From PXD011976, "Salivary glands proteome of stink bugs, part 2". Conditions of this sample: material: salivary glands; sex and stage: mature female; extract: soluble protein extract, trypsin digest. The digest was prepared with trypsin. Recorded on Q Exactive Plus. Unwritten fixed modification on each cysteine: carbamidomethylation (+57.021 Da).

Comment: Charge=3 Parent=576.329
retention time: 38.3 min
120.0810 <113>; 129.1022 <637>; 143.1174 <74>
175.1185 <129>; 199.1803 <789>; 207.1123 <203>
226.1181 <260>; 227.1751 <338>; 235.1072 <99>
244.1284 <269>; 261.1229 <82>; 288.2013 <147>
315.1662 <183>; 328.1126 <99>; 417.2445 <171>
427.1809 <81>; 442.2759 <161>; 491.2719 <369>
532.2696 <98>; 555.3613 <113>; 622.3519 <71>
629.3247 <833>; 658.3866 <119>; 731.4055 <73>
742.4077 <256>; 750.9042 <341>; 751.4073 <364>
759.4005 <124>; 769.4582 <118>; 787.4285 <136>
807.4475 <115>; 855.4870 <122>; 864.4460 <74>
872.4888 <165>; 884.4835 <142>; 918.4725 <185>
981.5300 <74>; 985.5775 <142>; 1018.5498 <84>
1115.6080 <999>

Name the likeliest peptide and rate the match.
ILAADKPYILPDELR
How sure: very strong

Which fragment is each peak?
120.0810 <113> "n/a"; 129.1022 <637> "n/a"; 143.1174 <74> "n/a"
175.1185 <129> "y1"; 199.1803 <789> "a2"; 207.1123 <203> "n/a"
226.1181 <260> "n/a"; 227.1751 <338> "b2"; 235.1072 <99> "n/a"
244.1284 <269> "internal-DK"; 261.1229 <82> "internal-PY"; 288.2013 <147> "y2"
315.1662 <183> "y5^2"; 328.1126 <99> "n/a"; 417.2445 <171> "y3"
427.1809 <81> "n/a"; 442.2759 <161> "n/a"; 491.2719 <369> "n/a"
532.2696 <98> "y4"; 555.3613 <113> "n/a"; 622.3519 <71> "y10^2"
629.3247 <833> "y5"; 658.3866 <119> "n/a"; 731.4055 <73> "n/a"
742.4077 <256> "y6"; 750.9042 <341> "y13^2"; 751.4073 <364> "y13^2 iso1"
759.4005 <124> "n/a"; 769.4582 <118> "n/a"; 787.4285 <136> "n/a"
807.4475 <115> "y14^2"; 855.4870 <122> "y7"; 864.4460 <74> "n/a"
872.4888 <165> "b8"; 884.4835 <142> "n/a"; 918.4725 <185> "n/a"
981.5300 <74> "n/a"; 985.5775 <142> "b9"; 1018.5498 <84> "y8"
1115.6080 <999> "y9"

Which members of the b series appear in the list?
b2, b8 and b9.

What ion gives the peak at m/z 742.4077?
The peak at m/z 742.4077 belongs to y6, i.e. the last 6 residues (LPDELR), charge 1+.

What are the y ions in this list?
y1, y2, y3, y4, y5, y6, y7, y8, y9, y10, y13 and y14.